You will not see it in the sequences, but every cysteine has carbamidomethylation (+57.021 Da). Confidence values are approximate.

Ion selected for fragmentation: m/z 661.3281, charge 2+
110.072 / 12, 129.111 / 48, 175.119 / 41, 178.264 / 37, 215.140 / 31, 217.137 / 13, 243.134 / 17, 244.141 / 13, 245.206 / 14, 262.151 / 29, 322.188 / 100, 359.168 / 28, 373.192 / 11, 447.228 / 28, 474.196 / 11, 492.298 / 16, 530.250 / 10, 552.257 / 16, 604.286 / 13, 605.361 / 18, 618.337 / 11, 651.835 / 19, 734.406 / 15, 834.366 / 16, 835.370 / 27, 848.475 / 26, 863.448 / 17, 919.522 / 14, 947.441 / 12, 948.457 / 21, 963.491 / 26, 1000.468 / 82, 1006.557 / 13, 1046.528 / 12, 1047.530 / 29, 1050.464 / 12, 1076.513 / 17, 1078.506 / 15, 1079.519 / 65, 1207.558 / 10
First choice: SRN(deam)DQVALDFR
Estimated probability: 99%
PTMs: deamidation on N3
Molecular formula: C55H88N18O20
Monoisotopic mass: 1320.6422 Da
Precursor error: -0.4 ppm
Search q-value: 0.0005
Source protein: Argininosuccinate lyase (argH, Q2K3P2)
Protein positions: 118-128
Taxon: Rhizobium etli
Observed mass: 1320.642 Da
Labelled peaks: y1 (175.119); b2 (244.141); y2 (322.188); b3 (359.168); internal-ALDF (447.228); b4 (474.196); y8 (963.491); b9 (1000.468)

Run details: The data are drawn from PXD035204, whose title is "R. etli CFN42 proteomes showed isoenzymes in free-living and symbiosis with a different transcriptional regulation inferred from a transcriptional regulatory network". The origin of the sample is Rhizobium etli CFN 42. Sample details: strain: CFN42; material: free-living cells; setting: free-living culture; time: 6 h growth; medium: minimal medium with ammonium chloride and succinate. Proteolysis: trypsin. Fragmentation was carried out by HCD, with LTQ as the instrument.